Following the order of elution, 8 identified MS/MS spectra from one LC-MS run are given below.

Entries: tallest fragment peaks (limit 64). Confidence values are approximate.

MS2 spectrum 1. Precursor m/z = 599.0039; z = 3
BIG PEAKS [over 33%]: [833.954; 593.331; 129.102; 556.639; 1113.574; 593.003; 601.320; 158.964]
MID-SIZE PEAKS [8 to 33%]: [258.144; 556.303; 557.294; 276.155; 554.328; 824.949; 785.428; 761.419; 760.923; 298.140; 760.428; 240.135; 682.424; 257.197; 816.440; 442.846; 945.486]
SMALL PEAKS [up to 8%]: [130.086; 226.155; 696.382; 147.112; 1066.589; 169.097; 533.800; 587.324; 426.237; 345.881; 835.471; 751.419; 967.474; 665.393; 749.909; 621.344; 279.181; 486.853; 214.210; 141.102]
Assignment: KPAEKKPASEKPVEEK
Estimated probability: 99%
Alternatives: nothing close
Theoretical neutral mass: 1793.9887 Da | Mass error: +0.6 ppm | Source protein: Histone H2B.11 (At5g59910, P40283) | Position in protein: 8-23 | Organism: Arabidopsis thaliana
Identified fragments: 833.95 y15++; 593.33 p-NH3+++; 129.10 y1-H2O; 556.64 y15+++ 13C; 1113.57 y10; 593.00 p-H2O+++; 601.32 y5; 258.14 y2-H2O; 556.30 y15+++; 557.29 y10++; 276.16 y2; 554.33 b5; 824.95 b15++; 785.43 y14++; 761.42 b14++ 13C2; 760.92 b14++ 13C; 298.14 PAE internal; 760.43 b14++; 682.42 b6; 257.20 KK internal; 816.44 b15-NH3++; 945.49 y8; 130.09 y1-NH3; 226.16 b2; 147.11 y1; 1066.59 b10; 169.10 PA internal; 533.80 b10++; 426.24 b4; 751.42 b14-H2O++; 665.39 b6-NH3; 749.91 y13++; 621.34 y11++; 279.18 b3-H2O; 141.10 PA-CO internal

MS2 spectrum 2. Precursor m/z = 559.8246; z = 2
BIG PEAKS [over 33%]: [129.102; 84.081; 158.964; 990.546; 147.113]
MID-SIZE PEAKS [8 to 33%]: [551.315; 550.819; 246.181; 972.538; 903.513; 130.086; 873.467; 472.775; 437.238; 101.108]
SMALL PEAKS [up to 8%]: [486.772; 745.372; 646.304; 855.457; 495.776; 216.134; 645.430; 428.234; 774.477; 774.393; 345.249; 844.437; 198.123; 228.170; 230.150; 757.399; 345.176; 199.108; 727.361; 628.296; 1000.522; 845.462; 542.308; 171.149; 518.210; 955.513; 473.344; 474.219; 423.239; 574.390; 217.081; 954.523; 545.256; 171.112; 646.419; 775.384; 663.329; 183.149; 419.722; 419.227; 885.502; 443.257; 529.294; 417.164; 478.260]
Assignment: KSEEATKVVK
Estimated probability: 99%
Alternatives: nothing close
Theoretical neutral mass: 1117.6343 Da | Mass error: +0.3 ppm
Identified fragments: 129.10 y1-H2O; 84.08 imm. K-NH3; 990.55 y9; 147.11 y1; 551.32 p-NH3++; 550.82 p-H2O++; 246.18 y2; 972.54 b9; 903.51 y8; 130.09 y1-NH3; 873.47 b8; 437.24 b8++; 101.11 a1; 486.77 b9++; 646.30 b6; 855.46 b8-H2O; 495.78 y9++; 216.13 b2; 645.43 y6; 428.23 b8-H2O++; 774.48 y7; 774.39 b7; 345.25 y3; 198.12 b2-H2O; 228.17 y2-H2O; 230.15 TK internal; 345.18 b3; 199.11 b2-NH3; 628.30 b6-H2O; 955.51 b9-NH3; 473.34 y4; 474.22 b4; 574.39 y5; 217.08 SE internal; 954.52 b9-H2O; 545.26 b5; 885.50 y8-H2O; 443.26 y8-H2O++; 417.16 SEEA internal; 478.26 b9-NH3++

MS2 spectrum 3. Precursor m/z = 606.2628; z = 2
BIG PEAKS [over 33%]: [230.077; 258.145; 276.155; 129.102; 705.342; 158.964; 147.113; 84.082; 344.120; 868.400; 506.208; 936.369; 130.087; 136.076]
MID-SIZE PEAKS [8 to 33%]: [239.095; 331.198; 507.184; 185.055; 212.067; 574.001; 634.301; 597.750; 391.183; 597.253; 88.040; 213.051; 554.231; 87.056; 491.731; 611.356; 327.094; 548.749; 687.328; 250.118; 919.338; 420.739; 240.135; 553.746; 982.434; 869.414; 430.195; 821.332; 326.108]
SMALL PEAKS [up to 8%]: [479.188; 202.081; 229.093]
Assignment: DNNYAKDDEK
Estimated probability: 99%
Alternatives: nothing close
Theoretical neutral mass: 1210.5102 Da | Mass error: +0.7 ppm
Identified fragments: 230.08 b2; 258.15 y2-H2O; 276.16 y2; 129.10 y1-H2O; 705.34 y6; 147.11 y1; 84.08 imm. K-NH3; 344.12 b3; 868.40 y7; 506.21 y4; 936.37 b8; 130.09 y1-NH3; 136.08 imm. Y; 507.18 b4; 212.07 b2-H2O; 634.30 y5; 597.75 p-NH3++; 391.18 y3; 597.25 p-H2O++; 88.04 a1; 213.05 b2-NH3; 87.06 imm. N; 491.73 y8++; 327.09 b3-NH3; 548.75 y9++; 687.33 y6-H2O; 919.34 b8-NH3; 430.20 AKDD internal; 326.11 b3-H2O; 479.19 a4; 202.08 a2; 229.09 NN internal

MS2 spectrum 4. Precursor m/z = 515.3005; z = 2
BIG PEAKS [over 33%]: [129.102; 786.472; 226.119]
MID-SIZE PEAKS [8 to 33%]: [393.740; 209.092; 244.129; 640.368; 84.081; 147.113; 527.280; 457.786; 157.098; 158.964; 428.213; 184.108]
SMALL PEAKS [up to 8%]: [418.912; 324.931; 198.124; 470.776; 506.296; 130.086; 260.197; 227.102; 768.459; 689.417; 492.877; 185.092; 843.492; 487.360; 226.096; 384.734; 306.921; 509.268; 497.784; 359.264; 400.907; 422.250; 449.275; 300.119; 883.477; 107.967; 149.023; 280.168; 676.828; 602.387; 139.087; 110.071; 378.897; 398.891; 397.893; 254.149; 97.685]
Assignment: DKPSDKVLK
Estimated probability: 99%
Alternatives: nothing close
Theoretical neutral mass: 1028.5866 Da | Mass error: -0.2 ppm
Identified fragments: 129.10 y1-H2O; 786.47 y7; 226.12 b2-H2O; 393.74 y7++; 244.13 b2; 640.37 PSDKVL internal; 84.08 imm. K-NH3; 147.11 y1; 527.28 PSDKV internal; 457.79 y8++; 157.10 PS-CO internal; 428.21 b4; 506.30 p-H2O++; 130.09 y1-NH3; 260.20 y2; 227.10 b2-NH3; 768.46 y7-H2O; 689.42 y6; 185.09 PS internal; 487.36 y4; 384.73 y7-H2O++; 359.26 y3; 449.28 y8-NH3++; 300.12 PSD internal; 602.39 y5

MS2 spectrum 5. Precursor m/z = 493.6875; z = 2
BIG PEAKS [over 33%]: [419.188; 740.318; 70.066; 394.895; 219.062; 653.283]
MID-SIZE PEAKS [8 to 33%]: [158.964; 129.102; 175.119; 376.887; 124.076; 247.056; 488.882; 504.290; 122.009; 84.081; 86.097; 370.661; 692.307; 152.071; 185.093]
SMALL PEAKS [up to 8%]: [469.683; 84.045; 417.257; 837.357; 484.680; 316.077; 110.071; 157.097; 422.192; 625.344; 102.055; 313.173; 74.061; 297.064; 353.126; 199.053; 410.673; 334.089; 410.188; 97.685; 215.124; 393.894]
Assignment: C[+45.9877]PSC[+45.9877]SNKR
Estimated probability: 90%
Alternatives: nothing close
Identified fragments: 419.19 y7++; 740.32 y6; 70.07 imm. P; 219.06 a2; 653.28 y5; 175.12 y1; 247.06 b2; 504.29 y4; 122.01 a1; 84.08 imm. K-NH3; 370.66 y6++; 185.09 PS internal; 417.26 y3; 484.68 p-H2O++; 316.08 b3-H2O; 157.10 PS-CO internal; 410.67 y7-NH3++; 334.09 b3

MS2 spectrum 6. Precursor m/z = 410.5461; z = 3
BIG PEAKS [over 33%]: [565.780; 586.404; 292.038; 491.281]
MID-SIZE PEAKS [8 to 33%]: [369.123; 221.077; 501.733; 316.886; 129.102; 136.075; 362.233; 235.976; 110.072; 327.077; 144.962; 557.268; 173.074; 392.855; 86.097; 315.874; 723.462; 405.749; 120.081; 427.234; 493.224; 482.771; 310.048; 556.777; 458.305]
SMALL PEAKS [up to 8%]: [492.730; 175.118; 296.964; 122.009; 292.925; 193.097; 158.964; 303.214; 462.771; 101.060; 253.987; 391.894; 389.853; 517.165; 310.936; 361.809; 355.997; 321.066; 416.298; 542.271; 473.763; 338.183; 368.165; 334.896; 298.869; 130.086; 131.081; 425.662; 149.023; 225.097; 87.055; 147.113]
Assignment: VC[+45.9877]GNSHGLIRK
Estimated probability: 90%
Alternatives: nothing close
Identified fragments: 565.78 y10++; 586.40 y5; 491.28 y9++; 221.08 a2; 129.10 y1-H2O; 362.23 y6++; 110.07 imm. H; 557.27 y10-NH3++; 86.10 imm. L/I; 723.46 y6; 405.75 y7++; 482.77 y9-NH3++; 556.78 y10-H2O++; 303.21 y2; 462.77 y8++; 321.07 C[+45.9877]GN internal; 416.30 y3; 130.09 y1-NH3; 225.10 SH internal; 87.06 imm. N; 147.11 y1

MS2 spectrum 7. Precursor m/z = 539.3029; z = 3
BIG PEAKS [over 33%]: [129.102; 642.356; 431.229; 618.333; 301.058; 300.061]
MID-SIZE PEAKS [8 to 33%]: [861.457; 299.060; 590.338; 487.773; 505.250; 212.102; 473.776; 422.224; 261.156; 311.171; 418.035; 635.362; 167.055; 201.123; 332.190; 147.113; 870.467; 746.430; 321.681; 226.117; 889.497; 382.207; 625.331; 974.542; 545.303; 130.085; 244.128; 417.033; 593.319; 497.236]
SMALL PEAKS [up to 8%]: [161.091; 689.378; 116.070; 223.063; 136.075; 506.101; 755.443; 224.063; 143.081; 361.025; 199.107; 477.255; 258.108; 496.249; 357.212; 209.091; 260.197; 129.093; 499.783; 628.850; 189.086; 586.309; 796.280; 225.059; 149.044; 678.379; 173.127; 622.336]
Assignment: GRGAYLKDIPNVANK
Estimated probability: 99%
Alternatives: nothing close
Theoretical neutral mass: 1614.8842 Da | Mass error: +1.7 ppm
Identified fragments: 129.10 y1-H2O; 642.36 y6; 431.23 b8++; 618.33 b6; 861.46 b8; 590.34 a6; 487.77 b9++; 505.25 b5; 212.10 PN internal; 422.22 b8-H2O++; 261.16 y2; 311.17 PNV internal; 332.19 y3; 147.11 y1; 870.47 y8; 746.43 b7; 321.68 y6++; 382.21 PNVA internal; 625.33 y6-NH3; 974.54 b9; 545.30 y5; 130.09 y1-NH3; 244.13 y2-NH3; 593.32 b11++; 136.08 imm. Y; 755.44 y7; 477.26 a5; 496.25 PNVAN internal; 357.21 LKD internal; 499.78 y9++; 628.85 y11-H2O++; 678.38 b13++

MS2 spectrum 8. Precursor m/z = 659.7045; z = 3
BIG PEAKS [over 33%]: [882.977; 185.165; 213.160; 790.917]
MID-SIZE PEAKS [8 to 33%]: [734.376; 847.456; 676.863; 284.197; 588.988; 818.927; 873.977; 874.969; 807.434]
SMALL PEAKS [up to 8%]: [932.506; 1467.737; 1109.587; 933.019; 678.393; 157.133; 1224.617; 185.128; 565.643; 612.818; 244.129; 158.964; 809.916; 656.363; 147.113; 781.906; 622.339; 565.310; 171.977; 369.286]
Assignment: LVALIDKDSSKEFRVEK
Estimated probability: 99%
Alternatives: nothing close
Theoretical neutral mass: 1976.0942 Da | Mass error: -1.3 ppm
Identified fragments: 882.98 y15++; 185.17 a2; 213.16 b2; 790.92 y13++; 734.38 y12++; 847.46 y14++; 676.86 y11++; 284.20 b3; 588.99 y15+++; 873.98 y15-H2O++; 807.43 y6; 932.51 y16++; 1467.74 y12; 1109.59 y9; 678.39 y5; 157.13 AL-CO internal; 1224.62 y10; 185.13 AL internal; 565.64 y14+++ 13C; 612.82 y10++; 244.13 DK internal; 147.11 y1; 781.91 y13-H2O++; 565.31 y14+++

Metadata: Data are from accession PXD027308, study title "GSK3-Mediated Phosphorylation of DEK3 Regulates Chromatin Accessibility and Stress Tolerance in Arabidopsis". This one is from Arabidopsis thaliana. Proteins were proteolysed with trypsin. Spectra from Q Exactive, fragmentation method HCD.